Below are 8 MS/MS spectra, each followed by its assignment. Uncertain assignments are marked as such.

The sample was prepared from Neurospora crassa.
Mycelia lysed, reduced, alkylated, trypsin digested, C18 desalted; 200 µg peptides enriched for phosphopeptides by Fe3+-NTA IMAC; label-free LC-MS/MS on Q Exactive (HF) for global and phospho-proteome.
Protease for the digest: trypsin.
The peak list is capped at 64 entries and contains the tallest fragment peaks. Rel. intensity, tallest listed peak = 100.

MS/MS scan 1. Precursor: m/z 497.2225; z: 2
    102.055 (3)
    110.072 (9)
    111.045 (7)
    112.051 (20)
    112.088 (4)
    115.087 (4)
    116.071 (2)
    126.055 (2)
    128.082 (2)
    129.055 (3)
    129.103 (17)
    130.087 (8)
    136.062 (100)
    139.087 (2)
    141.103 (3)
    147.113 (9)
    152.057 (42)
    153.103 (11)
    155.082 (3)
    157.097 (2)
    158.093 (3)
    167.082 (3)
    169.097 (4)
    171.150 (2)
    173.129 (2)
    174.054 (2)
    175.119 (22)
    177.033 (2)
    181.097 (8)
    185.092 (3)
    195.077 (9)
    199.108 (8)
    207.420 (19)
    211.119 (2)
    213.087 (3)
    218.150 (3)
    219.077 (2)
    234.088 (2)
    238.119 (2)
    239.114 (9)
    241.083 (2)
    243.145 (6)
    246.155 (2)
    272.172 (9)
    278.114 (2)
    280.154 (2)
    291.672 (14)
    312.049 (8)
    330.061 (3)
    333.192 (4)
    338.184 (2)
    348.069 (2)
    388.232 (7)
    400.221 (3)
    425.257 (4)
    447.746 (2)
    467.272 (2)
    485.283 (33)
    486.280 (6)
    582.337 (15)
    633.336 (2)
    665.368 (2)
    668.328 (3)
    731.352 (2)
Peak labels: 175.119 = y1+ +R, 246.155 = y2+ +A, 388.232 = y4+ +AA, 485.283 = y5+ +P, 243.145 = y5++, 582.337 = y6+ +P, 291.672 = y6++, 158.093 = y1-NH3+, 665.368 = y7-H3PO4+, 333.192 = y7-H3PO4++, 213.087 = b2-H2O+, 102.055 = a1+, 112.088 = imm(R-NH3)
Putative peptide: ETT[+79.9663]PPAAAR, 0.95
Matched intensity: 23%

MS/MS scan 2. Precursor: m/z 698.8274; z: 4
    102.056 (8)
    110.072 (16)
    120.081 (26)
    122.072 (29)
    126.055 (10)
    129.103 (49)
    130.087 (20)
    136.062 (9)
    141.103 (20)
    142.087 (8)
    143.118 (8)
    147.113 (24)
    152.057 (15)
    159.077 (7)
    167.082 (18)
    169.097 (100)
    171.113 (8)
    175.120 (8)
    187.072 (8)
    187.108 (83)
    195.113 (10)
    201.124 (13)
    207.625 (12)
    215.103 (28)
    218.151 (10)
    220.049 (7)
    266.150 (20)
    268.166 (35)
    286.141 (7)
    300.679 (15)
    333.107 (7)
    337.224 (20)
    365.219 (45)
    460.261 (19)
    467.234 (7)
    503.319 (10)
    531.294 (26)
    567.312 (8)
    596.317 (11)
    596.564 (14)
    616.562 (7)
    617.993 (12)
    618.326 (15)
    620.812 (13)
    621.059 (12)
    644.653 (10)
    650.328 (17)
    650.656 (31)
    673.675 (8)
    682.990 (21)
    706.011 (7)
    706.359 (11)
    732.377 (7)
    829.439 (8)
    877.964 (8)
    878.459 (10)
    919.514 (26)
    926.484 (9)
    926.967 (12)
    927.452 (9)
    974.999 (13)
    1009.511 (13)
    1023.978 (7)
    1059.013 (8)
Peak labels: 147.113 = y1+ +K, 919.514 = y8+, 460.261 = y8++, 650.656 = y17+++, 215.103 = b2+ +DV, 129.103 = y1-H2O+, 130.087 = y1-NH3+, 829.439 = y15-H3PO4++, 877.964 = y16-H3PO4++, 926.484 = y17-H3PO4++, 187.108 = a2+, 266.150 = PPA internal, 268.166 = PAV internal, 365.219 = VPPA internal, 110.072 = imm(H), 878.459 = y16-H3PO4++ 13C
Putative peptide: DVPPAVPS[+79.9663]PPSHSTRTS[+79.9663]PPRPHSTK, 0.35; or DVPPAVPS[+79.9663]PPS[+79.9663]HSTRTSPPRPHSTK, 0.25; or DVPPAVPS[+79.9663]PPSHS[+79.9663]TRTSPPRPHSTK, 0.15; or DVPPAVPS[+79.9663]PPSHST[+79.9663]RTSPPRPHSTK, 0.05; or something unlisted, 0.20
Positional isomers that this scan does not fully resolve.

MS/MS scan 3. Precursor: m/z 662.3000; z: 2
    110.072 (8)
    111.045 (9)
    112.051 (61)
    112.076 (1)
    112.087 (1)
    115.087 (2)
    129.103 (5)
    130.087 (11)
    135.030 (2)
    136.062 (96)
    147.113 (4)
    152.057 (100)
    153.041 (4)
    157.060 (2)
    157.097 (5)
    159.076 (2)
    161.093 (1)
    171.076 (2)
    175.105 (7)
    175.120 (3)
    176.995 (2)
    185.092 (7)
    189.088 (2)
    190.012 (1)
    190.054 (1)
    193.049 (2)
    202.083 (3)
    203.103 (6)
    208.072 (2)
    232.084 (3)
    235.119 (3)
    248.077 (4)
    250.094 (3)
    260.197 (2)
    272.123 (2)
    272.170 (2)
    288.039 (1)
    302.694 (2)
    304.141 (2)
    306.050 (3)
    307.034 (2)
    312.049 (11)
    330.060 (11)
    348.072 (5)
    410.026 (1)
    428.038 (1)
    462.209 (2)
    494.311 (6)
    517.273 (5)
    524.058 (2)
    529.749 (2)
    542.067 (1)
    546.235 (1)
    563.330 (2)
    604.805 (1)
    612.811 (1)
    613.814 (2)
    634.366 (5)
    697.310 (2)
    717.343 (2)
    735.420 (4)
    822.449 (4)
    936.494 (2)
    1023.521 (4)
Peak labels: 147.113 = y1+ +K, 260.197 = y2+ +I, 494.311 = y4+ +PH, 203.103 = b2+ +TT, 129.103 = y1-H2O+, 130.087 = y1-NH3+, 563.330 = y5-H3PO4+, 634.366 = y6-H3PO4+, 735.420 = y7-H3PO4+, 822.449 = y8-H3PO4+, 936.494 = y9-H3PO4+, 1023.521 = y10-H3PO4+, 185.092 = b2-H2O+, 272.123 = b3-H2O+, 175.105 = a2+, 110.072 = imm(H)
Putative peptide: TTSNSTAS[+79.9663]PHIK, 0.95
Matched intensity: 17% | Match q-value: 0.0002

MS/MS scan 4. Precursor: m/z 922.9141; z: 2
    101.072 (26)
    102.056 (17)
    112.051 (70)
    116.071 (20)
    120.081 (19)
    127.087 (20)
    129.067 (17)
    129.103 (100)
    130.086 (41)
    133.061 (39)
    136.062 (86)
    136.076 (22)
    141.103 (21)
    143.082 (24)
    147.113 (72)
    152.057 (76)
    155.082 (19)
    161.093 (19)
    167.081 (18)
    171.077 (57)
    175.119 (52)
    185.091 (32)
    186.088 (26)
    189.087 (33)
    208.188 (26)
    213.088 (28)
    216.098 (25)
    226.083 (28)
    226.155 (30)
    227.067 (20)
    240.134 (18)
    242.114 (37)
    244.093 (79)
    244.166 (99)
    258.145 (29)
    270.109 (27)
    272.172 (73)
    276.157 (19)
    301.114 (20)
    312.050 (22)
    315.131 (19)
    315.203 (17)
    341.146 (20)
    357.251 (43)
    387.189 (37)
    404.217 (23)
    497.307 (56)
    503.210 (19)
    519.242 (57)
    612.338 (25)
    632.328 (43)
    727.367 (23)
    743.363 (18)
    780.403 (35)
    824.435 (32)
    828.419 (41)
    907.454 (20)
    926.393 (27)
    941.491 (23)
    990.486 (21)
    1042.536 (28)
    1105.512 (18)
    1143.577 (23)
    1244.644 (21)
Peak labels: 147.113 = y1+ +K, 357.251 = y3+ +PI, 926.393 = y8+, 189.087 = b2+ +ST, 503.210 = b5+ +ANE, 129.103 = y1-H2O+, 130.086 = y1-NH3+, 497.307 = y5-H3PO4+, 612.338 = y6-H3PO4+, 727.367 = y7-H3PO4+, 828.419 = y8-H3PO4+, 941.491 = y9-H3PO4+, 1042.536 = y10-H3PO4+, 1244.644 = y12-H3PO4+, 171.077 = b2-H2O+, 242.114 = b3-H2O+, 161.093 = a2+, 315.131 = ANE internal, 102.056 = imm(E)
Putative peptide: STANETTTLTDDAS[+79.9663]PIK, 0.99
Matched intensity: 32%

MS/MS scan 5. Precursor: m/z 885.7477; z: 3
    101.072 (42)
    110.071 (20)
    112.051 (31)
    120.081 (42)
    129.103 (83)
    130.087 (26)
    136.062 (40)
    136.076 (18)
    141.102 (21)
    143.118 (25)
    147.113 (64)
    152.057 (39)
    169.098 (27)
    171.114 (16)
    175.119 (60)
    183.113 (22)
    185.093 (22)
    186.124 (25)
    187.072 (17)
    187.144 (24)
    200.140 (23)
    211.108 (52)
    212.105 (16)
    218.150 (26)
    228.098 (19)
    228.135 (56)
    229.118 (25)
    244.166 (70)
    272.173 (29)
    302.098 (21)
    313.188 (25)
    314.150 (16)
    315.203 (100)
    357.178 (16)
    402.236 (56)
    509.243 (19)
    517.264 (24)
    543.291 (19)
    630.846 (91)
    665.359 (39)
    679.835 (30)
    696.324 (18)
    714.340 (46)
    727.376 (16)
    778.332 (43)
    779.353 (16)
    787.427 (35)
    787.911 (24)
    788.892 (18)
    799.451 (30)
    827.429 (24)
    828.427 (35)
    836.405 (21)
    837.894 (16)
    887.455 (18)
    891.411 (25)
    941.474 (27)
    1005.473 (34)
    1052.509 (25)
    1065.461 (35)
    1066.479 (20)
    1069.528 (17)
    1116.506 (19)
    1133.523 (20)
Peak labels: 147.113 = y1+ +K, 218.150 = y2+ +A, 315.203 = y3+ +P, 402.236 = y4+ +S, 517.264 = y5+ +D, 778.332 = y7+ +NM[+15.9949], 891.411 = y8+ +L, 1005.473 = y9+ +N, 1133.523 = y10+ +Q, 229.118 = b2+ +[+42.0106]-SV, 357.178 = b3+ +Q, 1065.461 = b9+, 129.103 = y1-H2O+, 130.087 = y1-NH3+, 200.140 = y2-H2O+, 714.340 = y7-CH4SO+, 827.429 = y8-CH4SO+, 941.474 = y9-CH4SO+, 1069.528 = y10-CH4SO+, 1116.506 = y10-NH3+, 211.108 = b2-H2O+, 696.324 = b13-H2O++, 313.188 = PSK internal, 101.072 = imm(Q)
Putative peptide: [+42.0106]-SVQTS[+79.9663]PSKQVTSGIQNLNM[+15.9949]DSPAK, 0.65; or [+42.0106]-SVQTSPS[+79.9663]KQVTSGIQNLNM[+15.9949]DSPAK, 0.20; or [+42.0106]-SVQT[+79.9663]SPSKQVTSGIQNLNM[+15.9949]DSPAK, 0.10
Positional isomers that this scan does not fully resolve.

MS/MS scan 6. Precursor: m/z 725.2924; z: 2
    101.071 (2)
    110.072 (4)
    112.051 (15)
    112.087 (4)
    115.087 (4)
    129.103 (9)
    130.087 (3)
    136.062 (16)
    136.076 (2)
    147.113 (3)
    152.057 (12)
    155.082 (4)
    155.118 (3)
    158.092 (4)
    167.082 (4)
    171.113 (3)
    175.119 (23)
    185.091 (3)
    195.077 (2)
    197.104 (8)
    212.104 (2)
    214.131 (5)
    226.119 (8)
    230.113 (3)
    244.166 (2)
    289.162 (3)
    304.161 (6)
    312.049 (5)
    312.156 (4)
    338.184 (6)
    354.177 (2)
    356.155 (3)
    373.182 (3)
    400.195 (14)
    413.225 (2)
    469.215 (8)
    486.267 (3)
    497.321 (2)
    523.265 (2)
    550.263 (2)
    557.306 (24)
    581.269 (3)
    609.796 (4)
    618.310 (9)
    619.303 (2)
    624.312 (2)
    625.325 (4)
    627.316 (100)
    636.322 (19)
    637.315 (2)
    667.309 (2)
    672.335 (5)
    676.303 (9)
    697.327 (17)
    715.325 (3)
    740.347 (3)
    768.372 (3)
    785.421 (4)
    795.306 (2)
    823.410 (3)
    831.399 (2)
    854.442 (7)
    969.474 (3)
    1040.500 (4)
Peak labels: 175.119 = y1+ +R, 304.161 = y2+ +E, 214.131 = b2+ +GR, 400.195 = b4+ +AD, 795.306 = b7+ +S[+79.9663]LD, 158.092 = y1-NH3+, 373.182 = y3-H3PO4+, 486.267 = y4-H3PO4+, 557.306 = y5-H3PO4+, 672.335 = y6-H3PO4+, 785.421 = y7-H3PO4+, 197.104 = b2-NH3+, 469.215 = b5-H3PO4+, 697.327 = b7-H3PO4+, 768.372 = b8-H3PO4+, 676.303 = precursor-H3PO4++, 112.087 = imm(R-NH3)
Putative peptide: GRADS[+79.9663]LDALS[+79.9663]ER, 0.99
Matched intensity: 31% | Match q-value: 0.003

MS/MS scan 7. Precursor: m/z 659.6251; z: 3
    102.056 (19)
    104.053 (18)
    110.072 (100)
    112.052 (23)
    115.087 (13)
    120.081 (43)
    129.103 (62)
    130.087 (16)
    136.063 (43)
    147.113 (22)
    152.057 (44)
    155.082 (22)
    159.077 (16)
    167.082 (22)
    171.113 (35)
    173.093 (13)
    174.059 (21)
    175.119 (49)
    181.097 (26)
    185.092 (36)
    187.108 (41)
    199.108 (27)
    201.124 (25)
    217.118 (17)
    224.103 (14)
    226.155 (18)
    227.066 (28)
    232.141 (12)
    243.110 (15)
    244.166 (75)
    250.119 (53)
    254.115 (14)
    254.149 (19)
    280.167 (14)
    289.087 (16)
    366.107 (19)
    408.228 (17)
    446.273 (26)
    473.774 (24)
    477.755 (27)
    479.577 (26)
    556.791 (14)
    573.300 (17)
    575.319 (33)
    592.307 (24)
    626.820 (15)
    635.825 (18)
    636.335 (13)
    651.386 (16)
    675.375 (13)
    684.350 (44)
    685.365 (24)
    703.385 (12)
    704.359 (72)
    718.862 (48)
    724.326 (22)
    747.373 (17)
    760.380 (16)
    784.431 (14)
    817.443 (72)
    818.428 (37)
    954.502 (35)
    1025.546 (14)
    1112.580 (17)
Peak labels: 175.119 = y1+ +R, 232.141 = y2+ +G, 446.273 = y4+ +TL, 575.319 = y5+ +E, 704.359 = y6+ +E, 817.443 = y7+ +L, 954.502 = y8+ +H, 477.755 = y8++, 1025.546 = y9+ +A, 1112.580 = y10+ +S, 556.791 = y10++, 592.307 = y11++ +A, 635.825 = y12++ +S, 684.350 = y13++ +P, 626.820 = y12-H2O++, 718.862 = y14-H3PO4++, 227.066 = b2-H2O+, 102.056 = a1+, 366.107 = PTS[+79.9663] internal, 110.072 = imm(H)
Putative peptide: [+42.0106]-SDPTS[+79.9663]PSASAHLEETLGR, 0.95
Matched intensity: 39%

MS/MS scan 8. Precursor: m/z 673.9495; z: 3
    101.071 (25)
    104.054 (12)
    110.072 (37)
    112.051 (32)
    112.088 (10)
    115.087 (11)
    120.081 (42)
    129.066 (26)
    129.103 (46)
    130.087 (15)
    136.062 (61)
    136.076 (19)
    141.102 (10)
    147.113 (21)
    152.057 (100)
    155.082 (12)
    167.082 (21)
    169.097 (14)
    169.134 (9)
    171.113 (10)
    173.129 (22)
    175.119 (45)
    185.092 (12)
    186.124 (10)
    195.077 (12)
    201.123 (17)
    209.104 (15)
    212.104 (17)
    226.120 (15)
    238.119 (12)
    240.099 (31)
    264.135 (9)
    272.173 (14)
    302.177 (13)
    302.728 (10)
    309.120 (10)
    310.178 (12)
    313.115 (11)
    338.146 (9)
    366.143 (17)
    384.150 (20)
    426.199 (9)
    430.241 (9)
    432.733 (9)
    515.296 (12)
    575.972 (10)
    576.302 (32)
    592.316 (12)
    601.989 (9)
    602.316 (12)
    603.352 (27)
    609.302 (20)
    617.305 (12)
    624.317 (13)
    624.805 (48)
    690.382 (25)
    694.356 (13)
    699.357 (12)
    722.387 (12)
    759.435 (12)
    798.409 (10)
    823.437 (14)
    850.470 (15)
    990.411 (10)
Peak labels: 147.113 = y1+ +K, 603.352 = y6+, 302.177 = y6++, 690.382 = y7+ +S, 171.113 = b2+ +LG, 129.103 = y1-H2O+, 130.087 = y1-NH3+, 110.072 = imm(H)
Putative peptide: LGSS[+79.9663]HSNADS[+79.9663]TLSPSSGKK, 0.10; or LGS[+79.9663]SHSNADS[+79.9663]TLSPSSGKK, 0.10; or LGSSHSNADS[+79.9663]T[+79.9663]LSPSSGKK, 0.05; or LGSSHS[+79.9663]NADS[+79.9663]TLSPSSGKK, 0.05; or something unlisted, 0.70
Positional isomers that this scan does not fully resolve.